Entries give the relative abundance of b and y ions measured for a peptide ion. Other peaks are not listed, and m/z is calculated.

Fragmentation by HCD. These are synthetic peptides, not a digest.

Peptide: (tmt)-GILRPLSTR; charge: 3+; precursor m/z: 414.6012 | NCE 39
* 573.336   100 [y5]
* 534.342   10 [b8^2]
* 513.360   30 [b3]
* 483.819   8 [b7^2]
* 478.306   4 [y8^2]
* 476.283   27 [y4]
* 440.303   12 [b6^2]
* 421.764   8 [y7^2]
* 400.276   87 [b2]
* 383.760   5 [b5^2]
* 365.222   2 [y6^2]
* 363.199   29 [y3]
* 335.234   32 [b4^2]
* 287.192   22 [b1]
* 276.167   4 [y2]
* 175.119   43 [y1]

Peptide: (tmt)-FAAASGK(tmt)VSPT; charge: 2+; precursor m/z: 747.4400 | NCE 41
* 1117.641   23 [y10]
* 1091.661   20 [b7]
* 1046.604   17 [y9]
* 975.567   14 [y8]
* 904.530   22 [y7]
* 817.498   19 [y6]
* 734.403   32 [b6]
* 677.382   43 [b5]
* 639.385   36 [b9^2]
* 595.869   35 [b8^2]
* 590.350   71 [b4]
* 546.334   88 [b7^2]
* 519.313   100 [b3]
* 448.276   97 [b2]
* 377.239   98 [b1]
* 217.118   24 [y2]

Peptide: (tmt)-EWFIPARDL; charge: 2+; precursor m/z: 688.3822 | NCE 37
* 1017.552   36 [y8]
* 973.534   5 [b6]
* 831.472   19 [y7]
* 805.445   64 [b4]
* 692.361   100 [b3]
* 684.404   16 [y6]
* 622.835   25 [b8^2]
* 571.320   45 [y5]
* 565.321   24 [b7^2]
* 545.292   40 [b2]
* 474.267   3 [y4]
* 403.230   7 [y3]
* 359.213   73 [b1]
* 247.129   6 [y2]
* 132.102   2 [y1]

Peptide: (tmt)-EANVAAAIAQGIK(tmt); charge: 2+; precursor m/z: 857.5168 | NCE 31
* 1168.652   20 [b10]
* 1071.672   67 [y9]
* 1040.594   24 [b9]
* 1000.635   46 [y8]
* 969.557   59 [b8]
* 929.598   54 [y7]
* 858.561   52 [y6]
* 856.473   100 [b7]
* 785.435   35 [b6]
* 745.477   81 [y5]
* 714.398   55 [b5]
* 674.440   40 [y4]
* 643.361   70 [b4]
* 546.381   70 [y3]
* 544.293   52 [b3]
* 430.250   31 [b2]
* 376.276   84 [y1]
* 359.213   45 [b1]

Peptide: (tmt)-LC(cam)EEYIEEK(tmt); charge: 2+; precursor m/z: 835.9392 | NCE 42
* 1166.560   3 [b7]
* 1037.517   5 [b6]
* 924.433   28 [b5]
* 910.508   7 [y5]
* 761.370   70 [b4]
* 747.445   15 [y4]
* 634.361   35 [y3]
* 632.328   42 [b3]
* 505.318   33 [y2]
* 503.285   41 [b2]
* 376.276   82 [y1]
* 343.254   100 [b1]

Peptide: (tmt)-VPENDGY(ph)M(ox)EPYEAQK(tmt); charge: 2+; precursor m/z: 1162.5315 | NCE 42
* 1093.573   6 [y7]
* 1084.455   4 [b7]
* 964.530   48 [y6]
* 867.477   7 [y5]
* 841.425   8 [b6]
* 784.404   20 [b5]
* 704.414   14 [y4]
* 669.377   5 [b4]
* 575.371   37 [y3]
* 555.334   9 [b3]
* 504.334   32 [y2]
* 426.291   3 [b2]
* 376.276   57 [y1]
* 329.239   100 [b1]

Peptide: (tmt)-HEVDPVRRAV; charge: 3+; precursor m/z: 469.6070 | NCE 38
* 710.367   45 [b4]
* 697.447   5 [y6]
* 595.340   6 [b3]
* 496.272   17 [b2]
* 456.275   2 [y8^2]
* 406.741   2 [y7^2]
* 367.229   13 [b1]
* 355.687   6 [b4^2]
* 349.227   100 [y6^2]
* 345.224   2 [y3]
* 300.701   3 [y5^2]
* 251.166   2 [y4^2]
* 248.639   4 [b2^2]
* 184.118   1 [b1^2]

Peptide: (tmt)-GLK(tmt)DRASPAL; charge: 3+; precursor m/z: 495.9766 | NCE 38
* 677.914   26 [b9^2]
* 642.395   12 [b8^2]
* 614.362   50 [y6]
* 593.869   12 [b7^2]
* 550.353   12 [b6^2]
* 543.827   12 [y8^2]
* 436.784   100 [b4^2]
* 400.276   9 [b2]
* 379.270   26 [b3^2]
* 300.192   53 [y3]
* 287.192   12 [b1]
* 203.139   9 [y2]
* 132.102   53 [y1]

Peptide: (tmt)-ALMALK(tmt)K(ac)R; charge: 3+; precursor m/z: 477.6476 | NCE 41
* 1017.644   12 [y6]
* 886.604   20 [y5]
* 815.566   7 [y4]
* 729.453   27 [b5]
* 702.482   5 [y3]
* 616.369   61 [b4]
* 565.868   28 [y7^2]
* 545.332   68 [b3]
* 543.859   50 [b6^2]
* 509.326   14 [y6^2]
* 443.805   6 [y5^2]
* 414.291   73 [b2]
* 408.287   5 [y4^2]
* 351.745   6 [y3^2]
* 345.224   24 [y2]
* 301.207   56 [b1]
* 175.119   100 [y1]

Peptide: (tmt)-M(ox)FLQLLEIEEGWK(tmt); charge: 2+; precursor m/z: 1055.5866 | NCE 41
* 1734.897   2 [b12]
* 1473.815   2 [y10]
* 1345.756   5 [y9]
* 1232.672   11 [y8]
* 1120.627   6 [b7]
* 1119.588   11 [y7]
* 990.546   17 [y6]
* 877.462   24 [y5]
* 765.417   14 [b4]
* 748.419   35 [y4]
* 637.358   12 [b3]
* 619.377   79 [y3]
* 562.355   34 [y2]
* 524.274   18 [b2]
* 377.206   36 [b1]
* 376.276   100 [y1]

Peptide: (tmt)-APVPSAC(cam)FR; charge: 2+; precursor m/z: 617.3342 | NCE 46
* 933.461   42 [y8]
* 912.481   1 [b7]
* 836.408   6 [y7]
* 752.450   9 [b6]
* 737.340   46 [y6]
* 681.413   18 [b5]
* 640.287   11 [y5]
* 553.255   11 [y4]
* 497.328   77 [b3]
* 482.218   9 [y3]
* 398.260   36 [b2]
* 369.174   3 [y6^2]
* 322.187   20 [y2]
* 301.207   100 [b1]
* 175.119   67 [y1]

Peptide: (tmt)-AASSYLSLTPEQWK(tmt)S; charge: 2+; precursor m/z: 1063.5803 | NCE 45
* 1123.620   3 [b9]
* 1022.572   3 [b8]
* 1003.541   11 [y6]
* 909.488   33 [b7]
* 906.488   3 [y5]
* 822.456   44 [b6]
* 777.446   7 [y4]
* 709.372   75 [b5]
* 649.387   19 [y3]
* 546.308   93 [b4]
* 463.308   32 [y2]
* 459.276   71 [b3]
* 372.244   69 [b2]
* 301.207   100 [b1]